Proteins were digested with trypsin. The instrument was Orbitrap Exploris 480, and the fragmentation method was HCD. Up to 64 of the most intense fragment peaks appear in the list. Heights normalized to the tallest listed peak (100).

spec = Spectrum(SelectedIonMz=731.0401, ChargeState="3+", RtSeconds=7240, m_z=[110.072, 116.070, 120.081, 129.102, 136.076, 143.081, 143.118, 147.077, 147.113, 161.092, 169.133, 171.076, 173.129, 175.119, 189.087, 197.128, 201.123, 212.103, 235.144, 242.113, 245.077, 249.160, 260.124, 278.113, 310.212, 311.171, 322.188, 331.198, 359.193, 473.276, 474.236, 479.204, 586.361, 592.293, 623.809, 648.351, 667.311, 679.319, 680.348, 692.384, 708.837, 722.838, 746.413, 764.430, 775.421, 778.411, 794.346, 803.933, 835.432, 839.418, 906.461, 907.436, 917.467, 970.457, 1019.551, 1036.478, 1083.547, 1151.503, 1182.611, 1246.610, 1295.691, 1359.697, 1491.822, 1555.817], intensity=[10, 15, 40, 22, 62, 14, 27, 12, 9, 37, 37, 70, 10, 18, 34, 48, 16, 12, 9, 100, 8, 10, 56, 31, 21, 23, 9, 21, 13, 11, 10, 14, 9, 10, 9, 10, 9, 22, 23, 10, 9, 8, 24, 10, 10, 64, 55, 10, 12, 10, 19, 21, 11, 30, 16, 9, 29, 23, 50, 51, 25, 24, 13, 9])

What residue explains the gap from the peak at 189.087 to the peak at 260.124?
A gap of 71.037 fits alanine (A), residue mass 71.037.

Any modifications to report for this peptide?
Yes. Mods: oxidation on M13.

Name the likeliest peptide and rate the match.
TSAVYNPVIYIMM(+15.99)NKQFR
ID confidence: 95%
Other possibilities: -

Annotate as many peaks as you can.
Imm-F = 120.081, Imm-Y = 136.076, a2 = 161.092, int. PV-CO = 169.133, b2-H2O = 171.076, y1 = 175.119, b2 = 189.087, int. PV = 197.128, int. NP = 212.103, b3-H2O = 242.113, b3 = 260.124, int. YN = 278.113, int. PVI = 310.212, int. NPV = 311.171, y2 = 322.188, a4 = 331.198, b4 = 359.193, int. PVIY = 473.276, int. VYNP = 474.236, int. PVIYI = 586.361, y9^2 = 623.809, y10-CH4SO^2 = 648.351, y10^2 = 680.348, y5 = 692.384, y12-CH4SO^2 = 746.413, y6-CH4SO = 775.421, y12^2 = 778.411, y13^2 = 835.432, y6 = 839.418, y7-CH4SO = 906.461, y7 = 970.457, y8-CH4SO = 1019.551, y8 = 1083.547, y9-CH4SO = 1182.611, y9 = 1246.610, y10-CH4SO = 1295.691, y10 = 1359.697, y12-CH4SO = 1491.822, y12 = 1555.817

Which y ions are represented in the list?
y1, y2, y5, y6, y7, y8, y9, y10, y12 and y13.

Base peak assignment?
Peak at m/z 242.113, assigned b3-H2O: the first 3 residues (TSA), charge 1+ after loss of water.

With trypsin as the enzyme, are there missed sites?
Yes: after K15 (1 in all).

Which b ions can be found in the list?
b2, b3 and b4.